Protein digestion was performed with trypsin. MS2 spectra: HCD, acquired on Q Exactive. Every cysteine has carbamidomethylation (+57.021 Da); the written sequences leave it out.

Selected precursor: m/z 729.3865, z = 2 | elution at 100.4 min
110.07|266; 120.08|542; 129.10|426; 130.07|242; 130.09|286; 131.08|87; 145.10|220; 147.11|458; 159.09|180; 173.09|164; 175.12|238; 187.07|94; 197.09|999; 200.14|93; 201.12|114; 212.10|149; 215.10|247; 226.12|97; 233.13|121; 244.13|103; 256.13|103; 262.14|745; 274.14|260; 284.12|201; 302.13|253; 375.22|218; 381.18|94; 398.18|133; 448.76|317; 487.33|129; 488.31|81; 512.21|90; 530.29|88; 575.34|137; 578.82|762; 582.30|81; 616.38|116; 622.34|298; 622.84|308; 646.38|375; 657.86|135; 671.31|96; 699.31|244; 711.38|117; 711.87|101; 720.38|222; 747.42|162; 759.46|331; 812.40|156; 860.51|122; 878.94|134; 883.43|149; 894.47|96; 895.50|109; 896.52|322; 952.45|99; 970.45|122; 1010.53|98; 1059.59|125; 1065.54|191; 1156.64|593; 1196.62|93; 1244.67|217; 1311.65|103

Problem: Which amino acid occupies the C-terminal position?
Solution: The residue is lysine (K).

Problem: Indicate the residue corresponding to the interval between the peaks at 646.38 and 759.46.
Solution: Taking the difference yields 113.08, in agreement with leucine or isoleucine (L/I), residue mass 113.08.

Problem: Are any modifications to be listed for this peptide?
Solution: Yes, the peptide bears acetylation on the N-terminus.

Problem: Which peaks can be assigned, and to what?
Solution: b2-H2O 197.09, y10(2+) 578.82, y2 262.14, y10 1156.64, y1 147.11, y1-H2O 129.10, y6 646.38, y7 759.46, y8 896.52, y8(2+) 448.76, y11(2+) M+1 622.84, y11(2+) 622.34, y1-NH3 130.09, imm H 110.07, a3 274.14, b3 302.13, b2 215.10, b6 699.31, precursor-H2O(2+) 720.38, y3 375.22, b3-H2O 284.12, b10-H2O 1065.54, b7 812.40, b8 883.43, y5 575.34, y12(2+) 657.86, int. PYH 398.18, y9 1059.59, b9 970.45, int. SL 201.12, int. ASP 256.13, b12 1311.65, y2-H2O 244.13, b9-H2O 952.45, a6 671.31, b4-H2O 381.18, b11 1196.62, y9(2+) 530.29, int. PYHIA 582.30, y4 488.31

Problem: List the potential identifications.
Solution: [Acetyl]-TASPYHIASLLDK, 99%

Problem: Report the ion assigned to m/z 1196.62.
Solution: m/z: 1196.62 | Ion: b11 | Description: the first 11 residues (TASPYHIASLL), charge 1+

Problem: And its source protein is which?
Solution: Cullin-associated NEDD8-dissociated protein 1 (NEMVEDRAFT_v1g128552, A7SR99), residues 2 to 14.